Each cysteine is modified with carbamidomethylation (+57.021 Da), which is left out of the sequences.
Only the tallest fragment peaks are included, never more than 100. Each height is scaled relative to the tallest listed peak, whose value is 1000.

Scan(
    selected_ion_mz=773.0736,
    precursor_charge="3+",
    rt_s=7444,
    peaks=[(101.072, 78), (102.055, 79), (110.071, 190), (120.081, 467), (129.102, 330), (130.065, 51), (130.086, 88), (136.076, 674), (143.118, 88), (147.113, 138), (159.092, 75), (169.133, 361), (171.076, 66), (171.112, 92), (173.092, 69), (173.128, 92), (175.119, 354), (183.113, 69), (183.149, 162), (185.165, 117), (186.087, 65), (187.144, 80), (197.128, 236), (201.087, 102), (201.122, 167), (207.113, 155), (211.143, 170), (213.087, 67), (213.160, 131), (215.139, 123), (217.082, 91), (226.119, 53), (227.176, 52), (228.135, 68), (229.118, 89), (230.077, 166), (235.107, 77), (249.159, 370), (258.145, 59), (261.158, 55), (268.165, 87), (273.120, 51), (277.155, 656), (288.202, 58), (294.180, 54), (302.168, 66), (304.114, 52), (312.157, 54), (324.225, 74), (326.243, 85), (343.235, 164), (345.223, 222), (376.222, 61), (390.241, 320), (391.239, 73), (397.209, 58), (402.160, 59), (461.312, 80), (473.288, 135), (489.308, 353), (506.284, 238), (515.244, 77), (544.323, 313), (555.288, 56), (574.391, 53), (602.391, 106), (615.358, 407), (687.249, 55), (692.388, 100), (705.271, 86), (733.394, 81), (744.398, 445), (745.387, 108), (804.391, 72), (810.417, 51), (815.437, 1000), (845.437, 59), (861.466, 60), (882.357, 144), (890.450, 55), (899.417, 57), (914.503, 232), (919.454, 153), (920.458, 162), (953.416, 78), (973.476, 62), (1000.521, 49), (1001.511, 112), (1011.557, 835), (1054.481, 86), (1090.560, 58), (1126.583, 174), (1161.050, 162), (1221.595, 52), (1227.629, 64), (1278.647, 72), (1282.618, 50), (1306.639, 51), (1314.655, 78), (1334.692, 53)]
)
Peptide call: YLIVITDGQSTDPVAEAAQGLR
Est. probability: 99%
Next best: none in contention
Modified residues: none
Formula: C101H165N27O35
Explained intensity: 64%
Bonds covered: 17 of 21
Source protein: Collagen alpha-4(VI) chain (Col6a4, A2AX52)
Location: 950-971
Taxon: Mus musculus
Order taken from the database: Y1-L2, T6-Q9
Fragment matches:
175.119  y_1
288.202  y_2
345.223  y_3
473.288  y_4
544.323  y_5
615.358  y_6
744.398  y_7
815.437  y_8
914.503  y_9
1011.557  y_10
506.284  y_10^2+
1126.583  y_11
1227.629  y_12
1314.655  y_13
277.155  b_2
390.241  b_3
489.308  b_4
602.391  b_5
1090.560  b_10
1306.639  b_12
555.288  y_11-NH3^2+
249.159  a_2
461.312  a_4
143.118  int(VA-CO)
169.133  int(PV-CO)
171.112  int(VA)
173.092  int(AE-CO)
185.165  int(IV-CO)
186.087  int(GQ)
187.144  int(IT-CO)
197.128  int(PV)
201.087  int(AE)
213.087  int(DP)
213.160  int(IV)
215.139  int(IT)
217.082  int(TD)
227.176  int(LI)
268.165  int(PVA)
273.120  int(GQS)
304.114  int(STD)
312.157  int(DPV)
326.243  int(LIV)
397.209  int(PVAE)
402.160  int(TDGQ)
101.072  Q immonium
102.055  E immonium
136.076  Y immonium

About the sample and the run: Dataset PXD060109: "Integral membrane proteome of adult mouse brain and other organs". Origin (species): Mus musculus. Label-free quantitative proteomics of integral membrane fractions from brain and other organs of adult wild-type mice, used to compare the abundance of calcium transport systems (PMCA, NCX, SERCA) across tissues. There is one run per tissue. Conditions of this sample: genotype: wild type; material: intestine; extract: integral membrane fraction (carbonate-extracted); time: adult. The digest was prepared with trypsin.